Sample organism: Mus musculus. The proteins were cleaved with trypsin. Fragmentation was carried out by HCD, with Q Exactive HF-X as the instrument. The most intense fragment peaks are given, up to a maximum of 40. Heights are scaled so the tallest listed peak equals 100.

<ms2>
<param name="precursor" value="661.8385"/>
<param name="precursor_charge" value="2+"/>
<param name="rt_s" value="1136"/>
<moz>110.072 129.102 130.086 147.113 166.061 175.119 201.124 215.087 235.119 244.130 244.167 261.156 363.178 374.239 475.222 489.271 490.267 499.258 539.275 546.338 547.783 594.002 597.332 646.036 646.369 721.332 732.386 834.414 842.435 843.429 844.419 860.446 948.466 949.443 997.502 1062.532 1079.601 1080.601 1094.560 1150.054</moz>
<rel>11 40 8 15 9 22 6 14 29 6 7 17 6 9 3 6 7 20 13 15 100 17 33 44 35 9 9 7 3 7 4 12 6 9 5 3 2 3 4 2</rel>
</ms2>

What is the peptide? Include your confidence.
LDPHQKDDINK
Est. probability: 99%

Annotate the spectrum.
imm(H) 110.072, y1-H2O+ 129.102, y1-NH3+ 130.086, y1+ 147.113, a2+ 201.124, internal PH 235.119, y2-NH3+ 244.130, y2+ 261.156, internal PHQ 363.178, y3+ 374.239, b8++ 475.222, y4+ 489.271, y8++ 499.258, y9-NH3++ 539.275, y9++ 547.783, internal PHQKDD 721.332, y6+ 732.386, b7+ 834.414, y7-H2O+ 842.435, y7-NH3+ 843.429, y7+ 860.446, b8+ 949.443, y8+ 997.502, b9+ 1062.532, y9+ 1094.560

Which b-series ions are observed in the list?
b7, b8 and b9.